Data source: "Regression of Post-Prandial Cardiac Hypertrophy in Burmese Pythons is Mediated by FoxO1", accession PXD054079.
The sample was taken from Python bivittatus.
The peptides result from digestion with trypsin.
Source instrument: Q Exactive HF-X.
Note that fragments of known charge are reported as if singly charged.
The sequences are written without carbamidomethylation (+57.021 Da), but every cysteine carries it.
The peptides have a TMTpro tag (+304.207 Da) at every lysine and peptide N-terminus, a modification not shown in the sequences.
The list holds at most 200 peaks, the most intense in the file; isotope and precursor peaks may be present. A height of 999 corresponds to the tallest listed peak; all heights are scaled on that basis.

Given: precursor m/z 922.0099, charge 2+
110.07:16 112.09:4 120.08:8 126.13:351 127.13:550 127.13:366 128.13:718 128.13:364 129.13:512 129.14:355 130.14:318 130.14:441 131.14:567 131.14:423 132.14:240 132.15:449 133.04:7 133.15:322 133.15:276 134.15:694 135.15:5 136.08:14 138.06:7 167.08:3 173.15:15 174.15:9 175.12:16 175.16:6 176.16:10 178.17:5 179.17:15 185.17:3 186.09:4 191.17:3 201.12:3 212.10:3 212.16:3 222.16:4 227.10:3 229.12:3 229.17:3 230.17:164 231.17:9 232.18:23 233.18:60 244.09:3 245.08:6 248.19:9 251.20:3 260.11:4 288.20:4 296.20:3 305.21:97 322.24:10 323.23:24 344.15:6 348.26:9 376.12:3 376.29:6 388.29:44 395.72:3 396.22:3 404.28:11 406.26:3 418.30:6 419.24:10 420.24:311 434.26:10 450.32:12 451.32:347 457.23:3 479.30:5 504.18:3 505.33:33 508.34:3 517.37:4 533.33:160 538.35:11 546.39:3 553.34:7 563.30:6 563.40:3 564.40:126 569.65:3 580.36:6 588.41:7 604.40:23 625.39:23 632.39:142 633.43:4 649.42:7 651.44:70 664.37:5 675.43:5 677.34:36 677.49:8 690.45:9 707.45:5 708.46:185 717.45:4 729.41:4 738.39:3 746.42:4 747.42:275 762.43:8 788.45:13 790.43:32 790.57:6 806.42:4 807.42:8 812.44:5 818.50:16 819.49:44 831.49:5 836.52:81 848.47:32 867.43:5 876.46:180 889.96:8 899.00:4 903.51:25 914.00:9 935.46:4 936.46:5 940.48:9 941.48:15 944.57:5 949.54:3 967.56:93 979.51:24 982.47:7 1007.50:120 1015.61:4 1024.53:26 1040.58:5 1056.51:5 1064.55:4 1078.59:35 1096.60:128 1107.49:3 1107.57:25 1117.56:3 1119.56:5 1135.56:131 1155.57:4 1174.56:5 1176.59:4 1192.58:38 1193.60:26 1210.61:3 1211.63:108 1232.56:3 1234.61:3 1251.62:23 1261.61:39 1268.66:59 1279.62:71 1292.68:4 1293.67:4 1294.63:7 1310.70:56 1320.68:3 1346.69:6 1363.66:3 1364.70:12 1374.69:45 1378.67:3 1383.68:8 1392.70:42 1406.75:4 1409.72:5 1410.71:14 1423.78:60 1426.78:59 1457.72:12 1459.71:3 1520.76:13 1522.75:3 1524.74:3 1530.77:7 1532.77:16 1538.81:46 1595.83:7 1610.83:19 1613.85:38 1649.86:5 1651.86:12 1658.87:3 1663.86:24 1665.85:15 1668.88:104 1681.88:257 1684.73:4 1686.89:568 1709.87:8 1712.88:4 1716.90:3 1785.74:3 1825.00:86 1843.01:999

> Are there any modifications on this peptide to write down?
Nope.

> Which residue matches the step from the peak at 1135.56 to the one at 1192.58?
The spacing comes out at 57.02. That corresponds to glycine (G), residue mass 57.02.

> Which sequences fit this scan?
DIVDEMQGSLK
How sure: confident
Next best: nothing close

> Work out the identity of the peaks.
reporter ion = 126.13 | reporter ion = 127.13 | reporter ion = 127.13 | reporter ion = 128.13 | reporter ion = 128.13 | reporter ion = 129.13 | reporter ion = 129.14 | reporter ion = 130.14 | reporter ion = 130.14 | reporter ion = 131.14 | reporter ion = 131.14 | reporter ion = 132.14 | reporter ion = 132.15 | reporter ion = 133.15 | reporter ion = 133.15 | reporter ion = 134.15 | reporter ion = 135.15 | QG internal = 186.09 | SL internal = 201.12 | DE internal = 245.08 | MQ internal = 260.11 | cleaved tag = 305.21 | VDE internal = 344.15 | DEM internal = 376.12 | b1 = 420.24 | y1 = 451.32 | IVDE internal = 457.23 | DEMQ internal = 504.18 | a2 = 505.33 | b2 = 533.33 | y2-H2O = 546.39 | y2 = 564.40 | a3 = 604.40 | b3 = 632.39 | y3-H2O = 633.43 | y3 = 651.44 | y4-H2O = 690.45 | y4 = 708.46 | b4-H2O = 729.41 | b4 = 747.42 | y5-H2O = 818.50 | y5-NH3 = 819.49 | y5 = 836.52 | a5 = 848.47 | b5 = 876.46 | y6-H2O = 949.54 | y6 = 967.56 | a6 = 979.51 | b6 = 1007.50 | y7-H2O = 1078.59 | y7 = 1096.60 | a7 = 1107.57 | b7-H2O = 1117.56 | b7 = 1135.56 | b8-H2O = 1174.56 | b8 = 1192.58 | y8 = 1211.63 | a9 = 1251.62 | b9-H2O = 1261.61 | b9 = 1279.62 | y9-H2O = 1292.68 | y9 = 1310.70 | a10 = 1364.70 | b10-H2O = 1374.69 | b10 = 1392.70 | y10-NH3 = 1406.75 | y10 = 1423.78 | precursor = 1843.01

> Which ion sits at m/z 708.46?
It is y4 at m/z 708.46: the last 4 residues (GSLK), charge 1+.

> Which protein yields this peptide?
Cytoskeleton-associated protein 4 (CKAP4, A0A9F2QY41), residues 252 to 262.

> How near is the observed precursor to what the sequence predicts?
That is an error of -0.1 ppm, since the calculated m/z is 922.0100.